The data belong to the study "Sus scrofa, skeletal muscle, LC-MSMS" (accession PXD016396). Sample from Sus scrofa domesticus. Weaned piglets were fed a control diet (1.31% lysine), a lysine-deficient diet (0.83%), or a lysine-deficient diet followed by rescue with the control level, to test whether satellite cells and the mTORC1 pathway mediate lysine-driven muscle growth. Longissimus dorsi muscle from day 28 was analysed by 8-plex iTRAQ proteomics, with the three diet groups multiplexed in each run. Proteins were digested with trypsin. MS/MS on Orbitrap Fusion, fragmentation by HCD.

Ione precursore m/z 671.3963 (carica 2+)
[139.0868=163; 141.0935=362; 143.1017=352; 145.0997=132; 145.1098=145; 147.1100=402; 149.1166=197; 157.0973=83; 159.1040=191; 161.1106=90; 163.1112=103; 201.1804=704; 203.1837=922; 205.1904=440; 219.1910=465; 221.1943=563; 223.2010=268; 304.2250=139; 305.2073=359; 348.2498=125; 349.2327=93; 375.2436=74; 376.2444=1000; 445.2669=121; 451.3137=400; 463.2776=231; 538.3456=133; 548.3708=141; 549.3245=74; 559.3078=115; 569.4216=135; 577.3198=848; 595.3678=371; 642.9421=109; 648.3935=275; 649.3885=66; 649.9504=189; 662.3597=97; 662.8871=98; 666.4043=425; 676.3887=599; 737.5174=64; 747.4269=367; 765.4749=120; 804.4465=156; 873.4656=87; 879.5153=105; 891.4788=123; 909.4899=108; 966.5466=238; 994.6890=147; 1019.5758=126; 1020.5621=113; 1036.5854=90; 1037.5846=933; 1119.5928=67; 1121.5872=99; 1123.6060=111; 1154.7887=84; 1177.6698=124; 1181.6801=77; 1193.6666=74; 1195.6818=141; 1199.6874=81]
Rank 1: (itraq8)-ASNVAGSK(itraq8) - confident, 99%
Modified residues: an iTRAQ 8-plex tag on the N-terminus and an iTRAQ 8-plex tag on K8; Calculated monoisotopic mass: 1340.7873 Da; Bond coverage: 7 of 7; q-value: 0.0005; Neutral mass: 1340.778 Da; Order not fixed by the main ion series: none
Identified fragments: 348.2498 -> a1, 376.2444 -> b1, 445.2669 -> b2-H2O, 451.3137 -> y1, 463.2776 -> b2, 538.3456 -> y2, 549.3245 -> a3, 559.3078 -> b3-H2O, 577.3198 -> b3, 595.3678 -> y3, 648.3935 -> y4-H2O, 662.8871 -> parent-NH3++, 666.4043 -> y4, 676.3887 -> b4, 747.4269 -> b5, 765.4749 -> y5, 804.4465 -> b6, 873.4656 -> b7-H2O, 879.5153 -> y6, 891.4788 -> b7, 966.5466 -> y7